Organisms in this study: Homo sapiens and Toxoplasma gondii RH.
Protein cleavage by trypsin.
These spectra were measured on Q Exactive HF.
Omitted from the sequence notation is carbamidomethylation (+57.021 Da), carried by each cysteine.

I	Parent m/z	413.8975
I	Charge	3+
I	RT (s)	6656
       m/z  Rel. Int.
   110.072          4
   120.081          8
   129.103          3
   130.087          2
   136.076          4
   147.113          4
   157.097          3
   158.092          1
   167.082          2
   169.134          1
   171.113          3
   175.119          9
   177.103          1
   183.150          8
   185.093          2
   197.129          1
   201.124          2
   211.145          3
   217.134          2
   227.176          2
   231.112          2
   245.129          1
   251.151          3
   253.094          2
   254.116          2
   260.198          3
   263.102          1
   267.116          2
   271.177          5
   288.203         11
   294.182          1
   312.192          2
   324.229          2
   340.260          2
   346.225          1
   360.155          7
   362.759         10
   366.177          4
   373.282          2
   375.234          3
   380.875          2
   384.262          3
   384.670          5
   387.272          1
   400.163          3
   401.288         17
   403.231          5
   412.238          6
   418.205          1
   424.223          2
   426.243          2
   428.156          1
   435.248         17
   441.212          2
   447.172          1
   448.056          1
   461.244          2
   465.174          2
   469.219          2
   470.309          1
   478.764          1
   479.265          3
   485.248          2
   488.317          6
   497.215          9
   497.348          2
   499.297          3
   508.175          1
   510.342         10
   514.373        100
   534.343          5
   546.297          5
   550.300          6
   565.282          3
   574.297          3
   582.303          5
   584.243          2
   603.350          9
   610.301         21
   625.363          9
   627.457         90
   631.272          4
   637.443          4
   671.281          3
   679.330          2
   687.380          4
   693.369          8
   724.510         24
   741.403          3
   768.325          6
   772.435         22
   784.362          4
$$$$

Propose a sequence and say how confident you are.
VPSSPFDHLIK
How sure: 99%

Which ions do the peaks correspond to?
y1: 147.113
y2: 260.198
y3: 373.282
y4: 510.342
y5: 625.363
y6: 772.435
y7++: 435.248
y8++: 478.764
y10+++: 380.875
b2: 197.129
y1-H2O: 129.103
y1-NH3: 130.087
y7-H2O++: 426.243
a2: 169.134
Imm-H: 110.072
Imm-F: 120.081